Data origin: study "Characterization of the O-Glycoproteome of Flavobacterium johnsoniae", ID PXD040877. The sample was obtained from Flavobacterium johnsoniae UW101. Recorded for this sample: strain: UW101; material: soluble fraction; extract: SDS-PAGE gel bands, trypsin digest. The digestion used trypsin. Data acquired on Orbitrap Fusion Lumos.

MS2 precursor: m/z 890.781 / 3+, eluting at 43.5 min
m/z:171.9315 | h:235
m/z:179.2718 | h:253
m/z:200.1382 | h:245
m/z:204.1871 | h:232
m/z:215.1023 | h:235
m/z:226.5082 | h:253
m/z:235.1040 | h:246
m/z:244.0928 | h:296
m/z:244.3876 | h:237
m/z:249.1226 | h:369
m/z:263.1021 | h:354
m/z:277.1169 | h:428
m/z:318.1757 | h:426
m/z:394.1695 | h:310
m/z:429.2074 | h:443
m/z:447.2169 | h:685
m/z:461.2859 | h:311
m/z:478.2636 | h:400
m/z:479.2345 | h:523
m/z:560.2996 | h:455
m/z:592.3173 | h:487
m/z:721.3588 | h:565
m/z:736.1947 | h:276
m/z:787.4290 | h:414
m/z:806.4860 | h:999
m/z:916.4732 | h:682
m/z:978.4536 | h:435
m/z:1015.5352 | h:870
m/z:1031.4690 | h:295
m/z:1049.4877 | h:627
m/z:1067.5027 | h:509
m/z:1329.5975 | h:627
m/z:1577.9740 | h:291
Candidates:
1) NNIHIETSSAFDVNIVENLLENGK (confidence 90%)
Molecular formula: C115H184N32O41; Theoretical neutral mass: 2669.3297 Da; Intensity explained: 62%; Backbone bonds with an ion: 11 of 23; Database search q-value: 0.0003; From protein: Orn/DAP/Arg decarboxylase 2 (Fjoh_2811, A5FG36); Protein positions: 98-121; Species: Flavobacterium johnsoniae; Measured neutral mass: 2669.321 Da; Residues the ladder does not order: N1-H4, T7-A10, F11-D12, V13-I15, N18-L19, N22-K24
Matched peaks: 318.18 -> y(3), 447.22 -> y(4), 560.30 -> y(5), 787.43 -> y(7), 916.47 -> y(8), 1015.54 -> y(9), 479.23 -> b(4), 592.32 -> b(5), 721.36 -> b(6), 1067.50 -> b(10), 1329.60 -> b(12), 429.21 -> y(4)-H2O, 978.45 -> b(9)-H2O, 1049.49 -> b(10)-H2O, 215.10 -> int DV, 244.09 -> int EN, 263.10 -> int FD